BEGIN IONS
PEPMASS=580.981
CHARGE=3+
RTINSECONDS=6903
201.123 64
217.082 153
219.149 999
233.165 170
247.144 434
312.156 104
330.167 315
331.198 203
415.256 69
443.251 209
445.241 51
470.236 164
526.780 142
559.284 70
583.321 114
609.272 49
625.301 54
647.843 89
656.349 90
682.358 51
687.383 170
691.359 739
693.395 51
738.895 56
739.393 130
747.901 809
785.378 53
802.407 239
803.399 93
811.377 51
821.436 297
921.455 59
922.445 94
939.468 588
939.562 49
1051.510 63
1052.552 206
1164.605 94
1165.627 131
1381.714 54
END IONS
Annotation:
y3 +PSK	331.198
y4 +N	445.241
y5 +N	559.284
y6 +K	687.383
y7 +D	802.407
y8 +H	939.468
y8++	470.236
y9 +I	1052.552
y9++	526.780
y10 +L	1165.627
y10++	583.321
y11++ +E	647.843
y12 +S	1381.714
y12++	691.359
y13++ +I	747.901
y14++ +F	821.436
b2 +VF	247.144
y7-NH3	785.378
y8-H2O	921.455
y8-NH3	922.445
y12-H2O++	682.358
y13-H2O++	738.895
y13-NH3++	739.393
a2	219.149
internal IS	201.123
internal SE	217.082
internal ISE-H2O	312.156
internal ISE	330.167
internal ISEL	443.251
Top hit: VFISELIHDKNNPSK - secure
Formula: C78H125N21O24
Bond coverage: 12 of 14
Protein: Adenylylsulfate reductase, alpha subunit (apsA, Q8KE27)
Observed mass: 1739.921 Da
Order taken from the database: P13-K15

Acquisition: Biological source: Chlorobaculum tepidum TLS. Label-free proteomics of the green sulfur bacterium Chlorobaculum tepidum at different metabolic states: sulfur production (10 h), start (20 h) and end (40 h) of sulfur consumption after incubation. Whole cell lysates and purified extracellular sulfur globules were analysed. The sample: material: whole cell lysate; time: 40 hours post incubation. The peptides result from digestion with trypsin. The method of fragmentation was HCD.